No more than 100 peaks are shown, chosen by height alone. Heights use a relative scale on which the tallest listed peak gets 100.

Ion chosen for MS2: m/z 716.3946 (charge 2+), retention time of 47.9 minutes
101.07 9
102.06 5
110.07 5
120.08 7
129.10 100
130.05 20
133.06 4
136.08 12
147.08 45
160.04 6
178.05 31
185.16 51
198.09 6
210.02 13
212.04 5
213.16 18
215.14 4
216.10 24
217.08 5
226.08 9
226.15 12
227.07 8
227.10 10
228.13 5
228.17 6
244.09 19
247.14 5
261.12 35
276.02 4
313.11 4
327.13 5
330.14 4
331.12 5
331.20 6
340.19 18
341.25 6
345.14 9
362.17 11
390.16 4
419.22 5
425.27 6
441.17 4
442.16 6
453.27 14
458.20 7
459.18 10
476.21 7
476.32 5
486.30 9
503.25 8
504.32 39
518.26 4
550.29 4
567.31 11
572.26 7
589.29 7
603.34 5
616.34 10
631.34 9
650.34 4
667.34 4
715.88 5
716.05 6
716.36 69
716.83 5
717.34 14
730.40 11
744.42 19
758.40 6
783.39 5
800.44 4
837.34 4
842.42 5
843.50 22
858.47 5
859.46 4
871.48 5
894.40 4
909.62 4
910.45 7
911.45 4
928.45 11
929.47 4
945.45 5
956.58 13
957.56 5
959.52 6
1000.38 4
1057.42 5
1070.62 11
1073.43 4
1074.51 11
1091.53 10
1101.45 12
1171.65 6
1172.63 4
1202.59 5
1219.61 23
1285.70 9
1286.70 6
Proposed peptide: LVKYPELLNTNQ (confident)
Formula: C65H106N16O20; Error: -1.6 ppm; Taxon: Mus musculus; Neutral mass: 1430.775 Da; Residues the ladder does not order: L1-V2, P5-E6
Ion assignments: 147.08 y1+, 261.12 y2+, 362.17 y3+, 476.21 y4+, 589.29 y5+, 1091.53 y9+, 1219.61 y10+, 213.16 b2+, 341.25 b3+, 504.32 b4+, 730.40 b6+, 843.50 b7+, 956.58 b8+, 1070.62 b9+, 1171.65 b10+, 1285.70 b11+, 130.05 y1-NH3+, 244.09 y2-NH3+, 345.14 y3-NH3+, 458.20 y4-H2O+, 459.18 y4-NH3+, 572.26 y5-NH3+, 910.45 y8-H2O+, 1074.51 y9-NH3+, 1202.59 y10-NH3+, 486.30 b4-H2O+, 185.16 a2+, 476.32 a4+, 198.09 internal-NT-H2O, 216.10 internal-NT, 227.10 internal-PE, 228.13 internal-LN, 228.17 internal-VK, 330.14 internal-NTN, 340.19 internal-PEL, 390.16 internal-YPE, 453.27 internal-PELL, 503.25 internal-YPEL, 518.26 internal-KYPE, 567.31 internal-PELLN, 101.07 Imm-Q, 102.06 Imm-E, 136.08 Imm-Y, 911.45 y8-H2O+ iso1, 1286.70 b11+ iso1

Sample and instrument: Species in the dataset: Homo sapiens and Mus musculus. Proteolytic digestion was not part of the sample preparation. The instrument was Q Exactive.